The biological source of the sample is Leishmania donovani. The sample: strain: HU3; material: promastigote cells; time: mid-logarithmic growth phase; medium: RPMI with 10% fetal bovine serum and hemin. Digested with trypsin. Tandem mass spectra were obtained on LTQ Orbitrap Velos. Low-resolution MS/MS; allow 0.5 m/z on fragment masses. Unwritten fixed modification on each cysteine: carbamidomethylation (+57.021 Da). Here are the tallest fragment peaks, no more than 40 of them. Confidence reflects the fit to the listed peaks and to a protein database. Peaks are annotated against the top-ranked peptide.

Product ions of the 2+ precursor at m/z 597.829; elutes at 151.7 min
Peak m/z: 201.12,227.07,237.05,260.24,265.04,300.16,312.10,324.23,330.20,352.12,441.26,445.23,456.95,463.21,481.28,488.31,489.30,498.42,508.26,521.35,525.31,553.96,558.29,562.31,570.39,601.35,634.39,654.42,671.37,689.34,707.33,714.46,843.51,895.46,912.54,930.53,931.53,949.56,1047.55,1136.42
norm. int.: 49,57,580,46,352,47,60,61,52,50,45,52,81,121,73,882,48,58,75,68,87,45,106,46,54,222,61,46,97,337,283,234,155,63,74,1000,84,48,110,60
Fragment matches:
260.24  y2
488.31  y4
601.35  y5
714.46  y6
843.51  y7
930.53  y8
265.04  b2
352.12  b3
481.28  b4
707.33  b6
912.54  y8-H2O
456.95  y8-H2O++
463.21  b4-H2O
689.34  b6-H2O
237.05  a2
324.23  a3
489.30  y4 13C
931.53  y8 13C
Proposed peptide: TYSELLPMLK
Reliability: very strong, 99%
Calculated monoisotopic mass: 1193.6366 Da | Matched intensity: 77% | Observed mass: 1193.643 Da